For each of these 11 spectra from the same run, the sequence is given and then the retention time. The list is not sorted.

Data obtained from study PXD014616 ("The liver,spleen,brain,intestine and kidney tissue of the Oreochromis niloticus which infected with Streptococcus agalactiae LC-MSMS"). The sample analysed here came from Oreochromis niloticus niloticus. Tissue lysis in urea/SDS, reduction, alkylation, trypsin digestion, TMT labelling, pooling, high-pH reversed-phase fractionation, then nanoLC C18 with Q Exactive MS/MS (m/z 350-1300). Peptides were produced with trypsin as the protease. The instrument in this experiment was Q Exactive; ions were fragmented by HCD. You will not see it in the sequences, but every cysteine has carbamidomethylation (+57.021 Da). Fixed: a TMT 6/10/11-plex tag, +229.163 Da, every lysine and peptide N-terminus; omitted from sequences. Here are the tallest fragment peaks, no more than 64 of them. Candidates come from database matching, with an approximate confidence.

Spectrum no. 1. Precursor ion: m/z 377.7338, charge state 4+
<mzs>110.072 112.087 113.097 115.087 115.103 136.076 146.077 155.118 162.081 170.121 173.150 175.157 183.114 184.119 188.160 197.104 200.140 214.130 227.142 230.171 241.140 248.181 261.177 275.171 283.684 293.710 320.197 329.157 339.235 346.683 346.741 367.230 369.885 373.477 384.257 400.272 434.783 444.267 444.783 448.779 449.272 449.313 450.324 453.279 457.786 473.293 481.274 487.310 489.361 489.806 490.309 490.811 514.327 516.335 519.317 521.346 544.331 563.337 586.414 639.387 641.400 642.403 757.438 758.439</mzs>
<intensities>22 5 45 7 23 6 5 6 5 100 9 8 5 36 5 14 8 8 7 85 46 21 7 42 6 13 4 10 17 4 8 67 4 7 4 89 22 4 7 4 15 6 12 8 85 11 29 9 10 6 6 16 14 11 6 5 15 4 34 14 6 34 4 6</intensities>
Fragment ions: 400.272 -> y5 2+ | 457.786 -> y6 2+ | 230.171 -> whole tag | 367.230 -> b1 | 241.140 -> b2 2+ | 184.119 -> b1 2+ | 586.414 -> y3 | 481.274 -> b2 | 110.072 -> imm(H) | 339.235 -> a1 | 449.272 -> y6-NH3 2+ | 514.327 -> y7 2+ | 293.710 -> y3 2+ | 489.361 -> y2 | 329.157 -> int(N(deam)GR) | 214.130 -> int(GR) | 453.279 -> a2 | 373.477 -> precursor-NH3 4+ | 112.087 -> imm(R-NH3) | 346.683 -> b4-NH3 2+
Possible sequences:
1) HNLN(deam)GRPLK [98%]
Recorded at 21.4 min

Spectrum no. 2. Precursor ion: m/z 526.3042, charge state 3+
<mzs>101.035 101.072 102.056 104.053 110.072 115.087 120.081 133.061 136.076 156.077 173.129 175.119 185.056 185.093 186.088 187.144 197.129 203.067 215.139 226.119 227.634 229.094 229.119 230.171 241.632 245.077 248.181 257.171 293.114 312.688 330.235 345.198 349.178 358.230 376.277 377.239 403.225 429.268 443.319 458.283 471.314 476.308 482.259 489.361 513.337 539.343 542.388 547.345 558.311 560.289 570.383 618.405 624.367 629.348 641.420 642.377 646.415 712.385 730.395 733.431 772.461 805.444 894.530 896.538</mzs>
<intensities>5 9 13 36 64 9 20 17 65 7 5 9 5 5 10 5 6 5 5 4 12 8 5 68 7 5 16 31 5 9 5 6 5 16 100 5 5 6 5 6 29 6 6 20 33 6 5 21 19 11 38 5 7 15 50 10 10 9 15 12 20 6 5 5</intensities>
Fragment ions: 376.277 -> y1 | 230.171 -> whole tag | 136.076 -> imm(Y) | 110.072 -> imm(H) | 641.420 -> b5 | 570.383 -> b4 | 104.053 -> imm(M) | 513.337 -> y2 | 257.171 -> y2 2+ | 471.314 -> b3 | 772.461 -> b6 | 358.230 -> b2 | 102.056 -> imm(E) | 642.377 -> y3 | 312.688 -> y3-H2O 2+ | 624.367 -> y3-H2O | 805.444 -> y4 | 330.235 -> a2 | 403.225 -> y4 2+ | 443.319 -> a3 | 293.114 -> int(YE) | 542.388 -> a4
Possible sequences:
1) GALVAMYEHK [99%]
Recorded at 50.5 min

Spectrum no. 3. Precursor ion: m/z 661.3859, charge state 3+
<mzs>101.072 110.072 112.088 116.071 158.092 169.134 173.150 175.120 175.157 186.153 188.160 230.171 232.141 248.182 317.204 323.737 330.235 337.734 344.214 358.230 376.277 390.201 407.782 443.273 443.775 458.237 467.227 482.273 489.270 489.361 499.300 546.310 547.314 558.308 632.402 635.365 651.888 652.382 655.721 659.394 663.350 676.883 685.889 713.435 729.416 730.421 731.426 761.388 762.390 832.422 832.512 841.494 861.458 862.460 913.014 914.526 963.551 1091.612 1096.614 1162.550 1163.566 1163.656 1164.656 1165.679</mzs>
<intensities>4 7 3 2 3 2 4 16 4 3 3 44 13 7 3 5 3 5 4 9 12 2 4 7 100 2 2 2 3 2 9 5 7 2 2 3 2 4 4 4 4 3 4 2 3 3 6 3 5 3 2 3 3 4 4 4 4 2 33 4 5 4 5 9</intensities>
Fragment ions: 443.775 -> b4 2+ | 230.171 -> whole tag | 1096.614 -> y10 | 175.120 -> y1 | 499.300 -> y4 | 337.734 -> b2 2+ | 685.889 -> b9 2+ | 101.072 -> imm(Q) | 112.088 -> imm(R-NH3) | 317.204 -> b1 | 676.883 -> b9-H2O 2+ | 158.092 -> y1-NH3 | 635.365 -> b8 2+ | 841.494 -> y7 | 713.435 -> y6 | 482.273 -> y4-NH3
Possible sequences:
1) SKPDPGTQTIPVQR [99%]
Recorded at 33.6 min

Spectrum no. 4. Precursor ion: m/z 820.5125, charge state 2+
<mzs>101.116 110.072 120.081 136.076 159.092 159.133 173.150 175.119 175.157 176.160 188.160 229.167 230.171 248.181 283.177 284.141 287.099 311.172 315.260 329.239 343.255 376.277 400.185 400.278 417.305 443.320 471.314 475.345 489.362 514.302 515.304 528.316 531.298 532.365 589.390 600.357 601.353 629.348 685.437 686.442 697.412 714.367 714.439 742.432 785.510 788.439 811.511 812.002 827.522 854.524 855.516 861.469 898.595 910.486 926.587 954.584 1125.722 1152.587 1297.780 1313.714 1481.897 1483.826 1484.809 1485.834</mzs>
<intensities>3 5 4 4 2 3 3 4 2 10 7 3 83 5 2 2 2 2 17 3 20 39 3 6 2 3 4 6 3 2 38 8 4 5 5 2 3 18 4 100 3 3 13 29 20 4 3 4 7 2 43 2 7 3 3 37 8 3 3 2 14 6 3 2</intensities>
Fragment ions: 686.442 -> y5 | 230.171 -> whole tag | 855.516 -> b6 | 376.277 -> y1 | 515.304 -> b3 | 954.584 -> b7 | 742.432 -> b5 | 785.510 -> y6 | 343.255 -> b1 | 629.348 -> b4 | 315.260 -> a1 | 714.439 -> a5 | 1125.722 -> y9 | 898.595 -> y7 | 827.522 -> a6 | 400.278 -> b2 | 475.345 -> y2 | 532.365 -> y3 | 589.390 -> y4 | 812.002 -> precursor-NH3 2+ | 926.587 -> a7 | 400.185 -> int(GDNL) | 1297.780 -> y11 | 601.353 -> a4 | 811.511 -> precursor-H2O 2+ | 287.099 -> int(GDN) | 311.172 -> int(VPGG)
Possible sequences:
1) IGDNLIVPGGVK [99%]
Recorded at 65.7 min

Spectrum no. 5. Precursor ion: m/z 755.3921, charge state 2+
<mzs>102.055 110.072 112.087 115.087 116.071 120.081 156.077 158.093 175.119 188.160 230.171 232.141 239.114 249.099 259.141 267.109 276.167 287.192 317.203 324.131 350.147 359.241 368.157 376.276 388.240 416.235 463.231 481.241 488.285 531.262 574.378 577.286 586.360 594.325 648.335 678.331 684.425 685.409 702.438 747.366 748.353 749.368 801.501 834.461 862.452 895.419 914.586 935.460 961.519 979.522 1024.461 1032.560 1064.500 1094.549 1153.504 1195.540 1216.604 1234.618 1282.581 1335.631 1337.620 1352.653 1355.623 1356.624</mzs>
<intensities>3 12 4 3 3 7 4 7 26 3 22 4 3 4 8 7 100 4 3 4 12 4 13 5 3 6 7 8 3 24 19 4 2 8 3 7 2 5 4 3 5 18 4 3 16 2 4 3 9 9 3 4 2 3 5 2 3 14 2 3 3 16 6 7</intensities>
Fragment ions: 276.167 -> y2 | 175.119 -> y1 | 531.262 -> b3 | 230.171 -> whole tag | 749.368 -> b5 | 862.452 -> b6 | 1234.618 -> b10 | 979.522 -> y9 | 961.519 -> b7 | 259.141 -> y2-NH3 | 678.331 -> b4 | 120.081 -> imm(F) | 158.093 -> y1-NH3 | 416.235 -> b2 | 112.087 -> imm(R-NH3) | 1032.560 -> b8 | 287.192 -> b1 | 102.055 -> imm(E) | 834.461 -> a6 | 388.240 -> a2 | 1216.604 -> b10-H2O | 1094.549 -> y10 | 648.335 -> y6
Possible sequences:
1) GEDFAIVASDTR [99%]
Recorded at 52.0 min

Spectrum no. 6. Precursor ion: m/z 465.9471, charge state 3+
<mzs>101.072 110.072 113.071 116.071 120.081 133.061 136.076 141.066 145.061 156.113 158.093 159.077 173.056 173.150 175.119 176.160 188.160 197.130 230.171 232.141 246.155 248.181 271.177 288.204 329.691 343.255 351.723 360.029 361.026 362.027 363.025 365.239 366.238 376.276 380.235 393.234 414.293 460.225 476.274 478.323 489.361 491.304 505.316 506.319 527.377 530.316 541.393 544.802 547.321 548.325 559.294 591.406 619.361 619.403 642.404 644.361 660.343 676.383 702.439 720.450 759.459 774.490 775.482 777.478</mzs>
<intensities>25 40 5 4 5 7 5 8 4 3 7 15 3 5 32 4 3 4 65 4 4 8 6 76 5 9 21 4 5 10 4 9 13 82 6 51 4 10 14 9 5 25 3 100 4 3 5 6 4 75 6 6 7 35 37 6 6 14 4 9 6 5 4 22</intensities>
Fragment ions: 506.319 -> b2 | 376.276 -> y1 | 548.325 -> y3 | 230.171 -> whole tag | 393.234 -> b1 | 619.403 -> b3 | 491.304 -> y2 | 777.478 -> b5 | 159.077 -> int(TG) | 676.383 -> y5 | 720.450 -> b4 | 478.323 -> a2 | 365.239 -> a1 | 141.066 -> int(TG-H2O) | 619.361 -> y4 | 759.459 -> b5-H2O | 591.406 -> a3 | 329.691 -> y5-H2O 2+ | 136.076 -> imm(Y) | 246.155 -> y2 2+ | 145.061 -> int(GD-CO) | 702.439 -> b4-H2O | 173.056 -> int(GD) | 530.316 -> y3-H2O
Possible sequences:
1) YLLTGAGDK [99%]
Recorded at 53.1 min

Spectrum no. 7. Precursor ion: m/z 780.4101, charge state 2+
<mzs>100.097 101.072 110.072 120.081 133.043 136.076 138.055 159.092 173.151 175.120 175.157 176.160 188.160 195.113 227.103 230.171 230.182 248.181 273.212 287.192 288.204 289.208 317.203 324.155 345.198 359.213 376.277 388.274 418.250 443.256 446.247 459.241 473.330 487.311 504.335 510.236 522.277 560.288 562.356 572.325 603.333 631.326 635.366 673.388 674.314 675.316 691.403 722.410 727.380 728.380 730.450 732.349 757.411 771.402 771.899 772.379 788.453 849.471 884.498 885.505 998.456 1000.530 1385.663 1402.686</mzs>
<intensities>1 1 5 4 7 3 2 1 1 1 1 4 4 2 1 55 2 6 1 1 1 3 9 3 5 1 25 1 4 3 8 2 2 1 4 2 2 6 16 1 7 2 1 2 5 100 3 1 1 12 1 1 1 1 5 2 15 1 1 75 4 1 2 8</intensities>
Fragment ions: 675.316 -> b4 | 885.505 -> y5 | 230.171 -> whole tag | 376.277 -> y1 | 562.356 -> y2 | 788.453 -> y4 | 317.203 -> b1 | 446.247 -> b2 | 560.288 -> b3 | 771.899 -> precursor-NH3 2+ | 998.456 -> b7 | 418.250 -> a2 | 289.208 -> a1 | 691.403 -> y3 | 324.155 -> int(PPE) | 443.256 -> y5 2+ | 510.236 -> int(PPEW) | 673.388 -> y3-H2O | 195.113 -> int(PP) | 1000.530 -> y6 | 771.402 -> precursor-H2O 2+ | 227.103 -> int(PE) | 159.092 -> imm(W)
Possible sequences:
1) SENDPPEWK [99%]
Recorded at 42.4 min

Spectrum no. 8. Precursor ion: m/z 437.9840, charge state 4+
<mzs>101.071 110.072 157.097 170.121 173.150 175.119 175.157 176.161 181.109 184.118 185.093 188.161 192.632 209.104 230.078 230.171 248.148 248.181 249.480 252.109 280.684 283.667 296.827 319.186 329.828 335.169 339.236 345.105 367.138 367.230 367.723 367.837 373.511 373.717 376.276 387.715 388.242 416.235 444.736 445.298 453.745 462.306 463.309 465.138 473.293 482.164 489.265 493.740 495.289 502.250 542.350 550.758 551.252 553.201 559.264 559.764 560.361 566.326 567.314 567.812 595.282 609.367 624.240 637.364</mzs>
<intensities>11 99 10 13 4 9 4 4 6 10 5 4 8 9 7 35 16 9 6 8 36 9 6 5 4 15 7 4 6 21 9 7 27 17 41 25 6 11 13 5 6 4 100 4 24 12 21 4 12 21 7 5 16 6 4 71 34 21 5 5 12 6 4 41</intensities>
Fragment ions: 463.309 -> y2 | 110.072 -> imm(H) | 559.764 -> b8 2+ | 376.276 -> y1 | 637.364 -> b4 | 280.684 -> y3 2+ | 230.171 -> whole tag | 560.361 -> y3 | 373.511 -> b8 3+ | 387.715 -> b5 2+ | 502.250 -> b7 2+ | 367.230 -> b1 | 566.326 -> b3 | 373.717 -> y5 2+ | 551.252 -> b8-NH3 2+ | 248.148 -> b2 2+ | 335.169 -> b7 3+ | 444.736 -> b6 2+ | 482.164 -> int(HNDD) | 495.289 -> b2 | 595.282 -> b9 2+ | 101.071 -> imm(Q) | 184.118 -> b1 2+ | 157.097 -> int(PS-CO) | 283.667 -> b3 2+ | 209.104 -> int(AH) | 252.109 -> int(HN) | 542.350 -> y3-H2O | 339.236 -> a1 | 230.078 -> int(ND) | 609.367 -> a4 | 181.109 -> int(AH-CO) | 296.827 -> b6 3+ | 367.138 -> int(HND) | 445.298 -> y2-H2O | 185.093 -> int(PS) | 319.186 -> b4 2+ | 550.758 -> b8-H2O 2+ | 493.740 -> b7-NH3 2+ | 345.105 -> int(NDD)
Possible sequences:
1) HQAAHNDDAPSK [99%]
Recorded at 9.8 min

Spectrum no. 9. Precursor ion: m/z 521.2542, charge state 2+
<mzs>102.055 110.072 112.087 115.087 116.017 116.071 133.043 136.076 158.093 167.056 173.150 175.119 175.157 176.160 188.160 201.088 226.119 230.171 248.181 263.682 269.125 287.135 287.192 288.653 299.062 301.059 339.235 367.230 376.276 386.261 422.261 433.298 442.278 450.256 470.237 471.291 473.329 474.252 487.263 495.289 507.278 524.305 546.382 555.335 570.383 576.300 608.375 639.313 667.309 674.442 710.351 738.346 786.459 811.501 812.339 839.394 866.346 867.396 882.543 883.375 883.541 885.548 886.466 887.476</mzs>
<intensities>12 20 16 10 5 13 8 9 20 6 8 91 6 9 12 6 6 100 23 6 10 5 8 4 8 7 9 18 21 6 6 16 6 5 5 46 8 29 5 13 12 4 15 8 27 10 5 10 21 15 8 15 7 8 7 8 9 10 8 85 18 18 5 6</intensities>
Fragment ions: 230.171 -> whole tag | 175.119 -> y1 | 667.309 -> b4 | 158.093 -> y1-NH3 | 112.087 -> imm(R-NH3) | 738.346 -> b5 | 102.055 -> imm(E) | 507.278 -> b3 | 867.396 -> b6 | 639.313 -> a4 | 136.076 -> imm(Y) | 710.351 -> a5 | 287.192 -> b1 | 839.394 -> a6 | 133.043 -> imm(C(cam)) | 422.261 -> a2 | 450.256 -> b2 | 287.135 -> y2-NH3
Possible sequences:
1) GYGCAER [98%]
Recorded at 15.9 min

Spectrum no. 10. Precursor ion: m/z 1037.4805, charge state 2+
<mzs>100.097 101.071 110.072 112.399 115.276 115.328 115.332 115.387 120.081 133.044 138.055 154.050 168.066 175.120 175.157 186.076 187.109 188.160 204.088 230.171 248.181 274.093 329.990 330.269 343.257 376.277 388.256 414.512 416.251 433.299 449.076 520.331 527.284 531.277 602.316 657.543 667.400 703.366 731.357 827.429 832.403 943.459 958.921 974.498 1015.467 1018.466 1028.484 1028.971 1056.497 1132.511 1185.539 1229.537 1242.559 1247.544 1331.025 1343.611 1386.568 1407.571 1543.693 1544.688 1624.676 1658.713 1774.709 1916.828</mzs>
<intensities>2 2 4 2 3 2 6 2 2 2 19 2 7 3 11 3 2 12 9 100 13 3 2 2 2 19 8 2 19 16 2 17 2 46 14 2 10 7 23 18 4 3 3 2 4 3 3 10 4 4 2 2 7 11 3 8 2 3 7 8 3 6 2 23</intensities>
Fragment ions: 230.171 -> whole tag | 531.277 -> b2 | 731.357 -> b4 | 376.277 -> y1 | 416.251 -> b1 | 827.429 -> y5 | 520.331 -> y3 | 433.299 -> y2 | 602.316 -> b3 | 1247.544 -> b9 | 1028.971 -> precursor-NH3 2+ | 667.400 -> y4 | 1343.611 -> y10 | 388.256 -> a1 | 1544.688 -> y12 13C | 1242.559 -> y9 | 1543.693 -> y12 | 703.366 -> a4 | 1658.713 -> y13 | 1132.511 -> b8 | 832.403 -> b5 | 1056.497 -> y7 | 1028.484 -> precursor-H2O 2+ | 1407.571 -> b10 | 1018.466 -> b7 | 1185.539 -> y8 | 1229.537 -> b9-H2O | 133.044 -> imm(C(cam)) | 120.081 -> imm(F)
Possible sequences:
1) WDAETGENDCFSGK [99%]
Recorded at 55.9 min

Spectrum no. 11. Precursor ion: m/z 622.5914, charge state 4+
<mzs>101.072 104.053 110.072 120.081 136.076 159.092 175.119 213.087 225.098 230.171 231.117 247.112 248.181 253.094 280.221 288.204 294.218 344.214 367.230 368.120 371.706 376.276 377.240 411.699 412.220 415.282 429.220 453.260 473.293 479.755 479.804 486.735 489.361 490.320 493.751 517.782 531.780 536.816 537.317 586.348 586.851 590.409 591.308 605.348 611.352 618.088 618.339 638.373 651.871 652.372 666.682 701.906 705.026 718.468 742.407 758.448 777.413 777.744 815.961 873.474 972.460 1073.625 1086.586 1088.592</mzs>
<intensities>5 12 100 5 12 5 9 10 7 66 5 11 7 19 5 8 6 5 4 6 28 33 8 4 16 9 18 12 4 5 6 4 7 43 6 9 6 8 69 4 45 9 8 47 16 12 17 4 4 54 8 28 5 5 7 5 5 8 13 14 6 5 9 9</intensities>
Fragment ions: 110.072 -> imm(H) | 537.317 -> b5 2+ | 230.171 -> whole tag | 652.372 -> b7 2+ | 605.348 -> y3 | 586.851 -> b6 2+ | 490.320 -> y2 | 376.276 -> y1 | 371.706 -> y4 2+ | 701.906 -> b8 2+ | 253.094 -> int(DH) | 429.220 -> y5 2+ | 618.339 -> precursor-NH3 4+ | 873.474 -> b11 2+ | 815.961 -> b10 2+ | 618.088 -> precursor-H2O 4+ | 104.053 -> imm(M) | 415.282 -> b3 2+ | 666.682 -> b13 3+ | 742.407 -> y4 | 225.098 -> int(DH-CO) | 972.460 -> y6 | 294.218 -> b1 2+ | 368.120 -> int(DDH) | 479.804 -> b4 2+ | 231.117 -> int(VM) | 1073.625 -> b5 | 758.448 -> b9 2+ | 486.735 -> y6 2+ | 473.293 -> y2-NH3
Possible sequences:
1) KIEEDVMVLDDHN(deam)NK [99%]
Recorded at 53.9 min